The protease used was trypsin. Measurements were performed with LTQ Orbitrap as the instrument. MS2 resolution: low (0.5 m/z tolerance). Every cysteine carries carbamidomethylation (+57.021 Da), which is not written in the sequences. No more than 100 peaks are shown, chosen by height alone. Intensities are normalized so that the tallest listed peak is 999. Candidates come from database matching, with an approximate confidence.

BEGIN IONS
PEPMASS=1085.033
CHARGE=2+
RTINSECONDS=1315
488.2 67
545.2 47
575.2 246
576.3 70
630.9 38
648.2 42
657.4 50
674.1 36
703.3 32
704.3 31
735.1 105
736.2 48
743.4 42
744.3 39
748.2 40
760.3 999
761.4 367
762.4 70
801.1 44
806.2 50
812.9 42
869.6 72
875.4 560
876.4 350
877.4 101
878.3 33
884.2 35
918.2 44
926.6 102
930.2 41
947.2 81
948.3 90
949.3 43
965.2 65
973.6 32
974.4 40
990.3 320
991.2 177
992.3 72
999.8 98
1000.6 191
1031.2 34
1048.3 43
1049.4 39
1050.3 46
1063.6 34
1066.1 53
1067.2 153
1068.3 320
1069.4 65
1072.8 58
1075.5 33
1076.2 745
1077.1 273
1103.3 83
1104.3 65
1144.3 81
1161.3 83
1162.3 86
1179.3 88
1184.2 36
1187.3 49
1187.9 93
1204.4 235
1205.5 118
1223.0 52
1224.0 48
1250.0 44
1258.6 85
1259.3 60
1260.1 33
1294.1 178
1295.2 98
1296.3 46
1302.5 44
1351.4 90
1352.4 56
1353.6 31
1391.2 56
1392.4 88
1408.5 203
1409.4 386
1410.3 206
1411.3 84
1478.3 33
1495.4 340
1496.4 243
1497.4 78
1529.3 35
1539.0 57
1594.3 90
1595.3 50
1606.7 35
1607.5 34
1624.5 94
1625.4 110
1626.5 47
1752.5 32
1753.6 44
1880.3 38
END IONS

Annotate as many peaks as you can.
488.2 [y5], 545.2 [b5], 575.2 [y6], 576.3 [y6 isotope], 657.4 [b6-NH3], 674.1 [b6], 703.3 [y7], 748.2 [y15(2+)], 760.3 [y8], 761.4 [y8 isotope], 812.9 [y16(2+)], 875.4 [y9], 876.4 [y9 isotope], 926.6 [y18(2+)], 947.2 [b9-H2O], 948.3 [b9-NH3], 949.3 [b9-NH3 isotope], 965.2 [b9], 990.3 [y10], 991.2 [y10 isotope], 999.8 [y19(2+)], 1048.3 [b10-H2O], 1076.2 [p-H2O(2+)], 1103.3 [y11], 1104.3 [y11 isotope], 1161.3 [b11-H2O], 1179.3 [b11], 1204.4 [y12], 1205.5 [y12 isotope], 1351.4 [y13], 1352.4 [y13 isotope], 1392.4 [b13-NH3], 1408.5 [y14], 1409.4 [b13], 1410.3 [b13 isotope], 1495.4 [y15], 1496.4 [y15 isotope], 1606.7 [y16-H2O], 1624.5 [y16], 1625.4 [y16 isotope]

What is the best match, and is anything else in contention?
GIFNLESGFTIDDGKSAQGGR
Confidence: confident

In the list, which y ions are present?
y5, y6, y7, y8, y9, y10, y11, y12, y13, y14, y15, y16, y18 and y19.

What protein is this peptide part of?
Outer membrane porin protein (R38712_02872, A0ABM9IP99, Ralstonia pickettii), residues 77 to 97; it is shared, with other genes numbering 1.

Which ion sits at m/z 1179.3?
At m/z 1179.3: b11, corresponding to the first 11 residues (GIFNLESGFTI), charge 1+.

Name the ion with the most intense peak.
The ion at m/z 760.3 is y8, corresponding to the last 8 residues (GKSAQGGR), charge 1+.